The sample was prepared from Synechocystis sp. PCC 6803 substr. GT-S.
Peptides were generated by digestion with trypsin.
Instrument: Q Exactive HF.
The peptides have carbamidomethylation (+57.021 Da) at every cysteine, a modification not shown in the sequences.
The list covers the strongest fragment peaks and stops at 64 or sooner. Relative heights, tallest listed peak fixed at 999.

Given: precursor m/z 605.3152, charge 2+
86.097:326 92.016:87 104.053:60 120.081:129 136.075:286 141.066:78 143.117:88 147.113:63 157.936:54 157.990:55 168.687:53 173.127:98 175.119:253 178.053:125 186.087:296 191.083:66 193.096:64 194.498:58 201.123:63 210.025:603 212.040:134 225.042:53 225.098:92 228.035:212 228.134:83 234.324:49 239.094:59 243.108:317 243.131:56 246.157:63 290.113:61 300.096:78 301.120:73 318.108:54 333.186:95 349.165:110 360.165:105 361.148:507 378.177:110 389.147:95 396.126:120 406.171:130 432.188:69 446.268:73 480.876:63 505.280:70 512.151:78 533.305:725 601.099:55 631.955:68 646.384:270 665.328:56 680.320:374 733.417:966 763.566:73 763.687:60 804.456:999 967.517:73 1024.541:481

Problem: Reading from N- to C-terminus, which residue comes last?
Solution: Arginine (R)

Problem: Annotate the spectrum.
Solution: 175.119 y1, 246.157 y2, 333.186 y3, 446.268 y4, 533.305 y5, 646.384 y6, 733.417 y7, 804.456 y8, 967.517 y9, 1024.541 y10, 186.087 b2, 243.108 b3, 406.171 b4, 225.098 b3-H2O, 389.147 b4-NH3, 378.177 a4, 173.127 internal SI-CO, 201.123 internal SI, 86.097 immonium L/I, 136.075 immonium Y

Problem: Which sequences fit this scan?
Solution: ANGYASISLSAR
Assignment confidence: almost certain

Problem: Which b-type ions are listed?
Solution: b2, b3 and b4.

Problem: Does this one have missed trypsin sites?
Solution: None present.